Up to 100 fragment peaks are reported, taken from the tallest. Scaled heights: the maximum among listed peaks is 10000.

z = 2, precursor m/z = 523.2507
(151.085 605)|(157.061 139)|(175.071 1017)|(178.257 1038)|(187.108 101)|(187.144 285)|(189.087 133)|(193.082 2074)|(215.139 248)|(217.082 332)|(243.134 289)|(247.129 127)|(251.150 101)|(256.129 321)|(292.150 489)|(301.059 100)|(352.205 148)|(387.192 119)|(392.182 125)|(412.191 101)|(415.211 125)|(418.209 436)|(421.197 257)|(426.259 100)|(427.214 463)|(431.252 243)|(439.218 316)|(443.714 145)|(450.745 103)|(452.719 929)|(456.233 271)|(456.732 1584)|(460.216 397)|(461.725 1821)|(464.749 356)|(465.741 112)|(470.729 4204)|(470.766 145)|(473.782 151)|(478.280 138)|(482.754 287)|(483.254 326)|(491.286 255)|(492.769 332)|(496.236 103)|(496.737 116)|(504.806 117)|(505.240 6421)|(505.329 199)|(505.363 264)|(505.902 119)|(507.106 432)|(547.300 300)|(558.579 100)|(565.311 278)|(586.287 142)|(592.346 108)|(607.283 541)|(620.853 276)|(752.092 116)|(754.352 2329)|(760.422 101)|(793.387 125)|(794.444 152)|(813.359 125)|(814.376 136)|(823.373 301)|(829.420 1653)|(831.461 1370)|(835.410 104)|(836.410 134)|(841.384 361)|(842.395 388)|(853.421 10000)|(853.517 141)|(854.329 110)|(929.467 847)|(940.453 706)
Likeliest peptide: SESRFFVSS, 0.99
Mods: none | Formula: C46H68N12O16 | Precursor error: -0.7 ppm | Bond coverage: 6 of 8 | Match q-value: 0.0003 | Protein: Basigin (BSG, P35613) | Residues: 270-278 | Species: Homo sapiens
Assignments:
ion	m/z
y2-H2O	175.071
int. VS	187.108
a2	189.087
y2	193.082
b2	217.082
y3	292.150
y7++	415.211
b7-H2O++	418.209
b7++	427.214
y4	439.218
b4	460.216
b8-H2O++	461.725
b8++	470.729
y5	586.287
b5	607.283
b6	754.352
y7	829.420
b7-H2O	835.410
b7	853.421
b8	940.453

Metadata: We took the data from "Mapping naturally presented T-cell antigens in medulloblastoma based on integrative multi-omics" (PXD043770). The sample derives from Homo sapiens. Sample details: material: brain tumor tissue; clinical group: medulloblastoma; extract: HLA class I immunoprecipitation (W6/32). The peptides were measured without protease digestion. The fragmentation method was CID, and the measurements were made on Orbitrap Fusion Lumos.